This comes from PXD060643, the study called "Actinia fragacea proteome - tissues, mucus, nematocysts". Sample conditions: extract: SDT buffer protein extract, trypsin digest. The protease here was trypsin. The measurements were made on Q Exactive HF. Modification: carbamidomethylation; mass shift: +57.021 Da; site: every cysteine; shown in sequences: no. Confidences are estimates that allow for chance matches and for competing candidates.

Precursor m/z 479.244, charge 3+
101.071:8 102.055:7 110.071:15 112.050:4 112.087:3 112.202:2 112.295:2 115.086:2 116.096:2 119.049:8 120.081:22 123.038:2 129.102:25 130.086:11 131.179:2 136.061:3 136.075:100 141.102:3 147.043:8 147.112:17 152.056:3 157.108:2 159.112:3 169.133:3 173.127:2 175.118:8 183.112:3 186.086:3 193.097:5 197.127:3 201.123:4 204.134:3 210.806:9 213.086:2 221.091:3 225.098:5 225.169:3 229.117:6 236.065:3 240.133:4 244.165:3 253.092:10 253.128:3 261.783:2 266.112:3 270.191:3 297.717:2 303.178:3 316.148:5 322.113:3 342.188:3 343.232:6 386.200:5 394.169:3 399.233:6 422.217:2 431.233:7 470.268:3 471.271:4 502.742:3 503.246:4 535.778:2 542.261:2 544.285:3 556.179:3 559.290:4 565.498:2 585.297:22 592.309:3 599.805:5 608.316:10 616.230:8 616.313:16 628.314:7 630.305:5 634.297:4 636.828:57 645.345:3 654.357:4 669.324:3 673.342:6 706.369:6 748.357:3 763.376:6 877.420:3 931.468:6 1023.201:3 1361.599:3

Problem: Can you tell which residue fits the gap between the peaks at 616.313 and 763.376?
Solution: It works out to 147.063, which fits phenylalanine (F) (residue mass 147.068).

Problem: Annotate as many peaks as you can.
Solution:
ion	m/z
y1 +R	175.118
y2 +Q	303.178
y3 +Q	431.233
y4 +Q	559.290
y5 +G	616.313
y6 +F	763.376
y8 +PA	931.468
y9++ +R	544.285
y10++ +Q	608.316
y11++ +G	636.828
b2 +YG	221.091
b4++ +QR	253.128
b6 +PA	673.342
b8 +FG	877.420
b9++ +Q	503.246
y1-H2O	157.108
y4-NH3	542.261
y9-NH3++	535.778
y10-NH3++	599.805
y11-NH3++	628.314
a2	193.097
a6	645.345
internal GQ	186.086
internal GQR	342.188
immonium Q	101.071
immonium R-NH3	112.087
immonium F	120.081
immonium Y	136.075

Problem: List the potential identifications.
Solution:
1. YGQRPAFGQQQR, confident

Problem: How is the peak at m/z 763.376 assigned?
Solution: mz=763.376; ion=y6; description=the last 6 residues (FGQQQR), charge 1+